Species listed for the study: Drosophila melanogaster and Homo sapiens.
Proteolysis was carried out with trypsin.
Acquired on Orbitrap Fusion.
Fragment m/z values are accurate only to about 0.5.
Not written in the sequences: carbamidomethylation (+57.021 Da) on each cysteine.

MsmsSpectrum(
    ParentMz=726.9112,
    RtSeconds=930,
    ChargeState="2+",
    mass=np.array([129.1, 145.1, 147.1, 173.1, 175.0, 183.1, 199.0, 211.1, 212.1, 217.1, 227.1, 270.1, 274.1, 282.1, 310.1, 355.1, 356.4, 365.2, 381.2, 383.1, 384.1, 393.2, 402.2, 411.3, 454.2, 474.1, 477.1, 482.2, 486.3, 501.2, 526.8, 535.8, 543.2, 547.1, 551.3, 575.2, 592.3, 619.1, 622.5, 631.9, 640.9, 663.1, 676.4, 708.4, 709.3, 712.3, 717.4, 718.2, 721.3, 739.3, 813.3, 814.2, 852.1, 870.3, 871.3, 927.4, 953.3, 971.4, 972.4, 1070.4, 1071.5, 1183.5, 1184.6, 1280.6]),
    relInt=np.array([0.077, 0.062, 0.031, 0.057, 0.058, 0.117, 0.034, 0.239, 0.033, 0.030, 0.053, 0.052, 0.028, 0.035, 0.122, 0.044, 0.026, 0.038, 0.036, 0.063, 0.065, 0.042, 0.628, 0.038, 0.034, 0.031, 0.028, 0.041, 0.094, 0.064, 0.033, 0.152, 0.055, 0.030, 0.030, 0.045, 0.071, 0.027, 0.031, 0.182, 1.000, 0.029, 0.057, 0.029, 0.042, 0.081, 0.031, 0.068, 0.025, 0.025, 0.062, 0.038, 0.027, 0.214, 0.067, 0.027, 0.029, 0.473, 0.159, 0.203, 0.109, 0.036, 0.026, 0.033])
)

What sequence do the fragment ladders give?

Precursor: m/z 726.9112; charge: 2+; neutral mass: 1451.808 Da.

y-ion ladder, read starting at the C-terminus, from H2O plus a proton (19.018):
y1 175.0: +156.0 = R
y2 274.1: +99.1 = V
y4 474.1: +200.0 = tentatively A + E, or L/I + S, or T + V, order unknown
y5 575.2: +101.1 = T
y6 712.3: +137.1 = H
y7 813.3: +101.0 = T
y8 870.3: +57.0 = G
y9 971.4: +101.1 = T
y10 1070.4: +99.0 = V
y11 1183.5: +113.1 = L/I
y12 1280.6: +97.1 = P
Remaining mass between the last y ion and MH+: 172.2 = tentatively A + T, or D + G, order unknown

b ladder, read from the N-terminal end, beginning with a proton (1.007):
b2 173.1: +172.1 = tentatively A + T, or D + G, order unknown
b3 270.1: +97.0 = P
b4 383.1: +113.0 = L/I
b5 482.2: +99.1 = V

From these steps alone: (172.1 Da)PLVTGTHT(200.0 Da)VR. L stands for leucine or isoleucine, which have the same mass.

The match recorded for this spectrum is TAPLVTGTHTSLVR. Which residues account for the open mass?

172.1 Da is TA, whose residues add up to 172.085.
200.0 Da is SL, whose residues add up to 200.116.
Total: 1451.810 Da calculated, 1451.808 Da from the precursor.

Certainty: very strong, 99%
Labelled peaks:
a2: 145.1
b2: 173.1
y1: 175.0
b3: 270.1
y2: 274.1
a4: 355.1
b4-18: 365.2
b4: 383.1
a5: 454.2
y4: 474.1
b5: 482.2
y9(2+): 486.3
y10(2+): 535.8
y5: 575.2
y11(2+): 592.3
y12-18(2+): 631.9
y12(2+): 640.9
y13(2+): 676.4
y6: 712.3
y7: 813.3
y7 isotope: 814.2
y8: 870.3
y8 isotope: 871.3
y9-18: 953.3
y9: 971.4
y9 isotope: 972.4
y10: 1070.4
y10 isotope: 1071.5
y11: 1183.5
y11 isotope: 1184.6
y12: 1280.6